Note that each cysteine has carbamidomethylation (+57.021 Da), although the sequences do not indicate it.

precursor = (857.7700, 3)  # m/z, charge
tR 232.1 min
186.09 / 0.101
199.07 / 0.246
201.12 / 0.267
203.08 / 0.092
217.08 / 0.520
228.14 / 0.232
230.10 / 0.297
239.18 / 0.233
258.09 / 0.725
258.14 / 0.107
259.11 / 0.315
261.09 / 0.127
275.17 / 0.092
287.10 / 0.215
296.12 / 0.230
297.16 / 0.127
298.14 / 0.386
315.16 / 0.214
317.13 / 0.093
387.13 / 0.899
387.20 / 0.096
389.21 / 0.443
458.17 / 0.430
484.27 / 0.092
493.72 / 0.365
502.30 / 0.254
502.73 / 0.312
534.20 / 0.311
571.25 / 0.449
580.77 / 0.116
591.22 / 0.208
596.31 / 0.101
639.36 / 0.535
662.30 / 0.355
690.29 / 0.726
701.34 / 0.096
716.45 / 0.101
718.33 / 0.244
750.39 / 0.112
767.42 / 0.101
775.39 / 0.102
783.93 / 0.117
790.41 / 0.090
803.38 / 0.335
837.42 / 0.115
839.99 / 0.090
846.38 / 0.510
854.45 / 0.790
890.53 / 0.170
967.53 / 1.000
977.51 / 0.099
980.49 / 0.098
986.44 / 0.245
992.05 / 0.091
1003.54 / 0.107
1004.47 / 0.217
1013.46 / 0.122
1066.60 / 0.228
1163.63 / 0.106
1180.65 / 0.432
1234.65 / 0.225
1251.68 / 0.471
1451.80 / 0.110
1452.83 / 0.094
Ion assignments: 275.17 -> y2 +QK; 389.21 -> y3 +N; 502.30 -> y4 +L; 639.36 -> y5 +H; 767.42 -> y6 +Q; 854.45 -> y7 +S; 967.53 -> y8 +L; 484.27 -> y8++; 1066.60 -> y9 +V; 1180.65 -> y10 +N; 1251.68 -> y11 +A; 1451.80 -> y13 +SL; 203.08 -> b2 +MA; 258.14 -> y2-NH3; 750.39 -> y6-NH3; 837.42 -> y7-NH3; 1163.63 -> y10-NH3; 1234.65 -> y11-NH3; 297.16 -> internal-LNS-H2O; 315.16 -> internal-LNS; 387.13 -> internal-PCE; 458.17 -> internal-APCE; 534.20 -> internal-PCEF; 591.22 -> internal-PCEFG; 690.29 -> internal-PCEFGV
Call: MAPCEFGVLNSLANVLSQHLNQK with an M+1 precursor
How sure: fairly high
Modifications: only the fixed ones
Chemical formula: C111H180N32O34S2
Monoisotopic mass: 2569.2781 Da
Explained intensity: 49%
Cleavages seen: 12 of 22
From protein: HLA class II histocompatibility antigen, DM beta chain (HLA-DMB, P28068)
Species: Homo sapiens
Order not fixed by the main ion series: M1-A2, P3-N10, S11-L12, Q22-K23

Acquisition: Source organism: Homo sapiens. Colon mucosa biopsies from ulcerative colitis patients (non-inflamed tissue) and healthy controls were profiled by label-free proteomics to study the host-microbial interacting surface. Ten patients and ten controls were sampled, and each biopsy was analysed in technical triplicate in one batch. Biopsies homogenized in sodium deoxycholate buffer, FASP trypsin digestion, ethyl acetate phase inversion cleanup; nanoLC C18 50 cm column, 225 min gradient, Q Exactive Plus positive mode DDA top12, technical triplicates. Sample details: material: colon mucosa biopsy (sigmoid); clinical group: healthy control; method: nanoLC C18, Q Exactive Plus, positive DDA, label-free. The digestion used trypsin. Peptides were fragmented with HCD.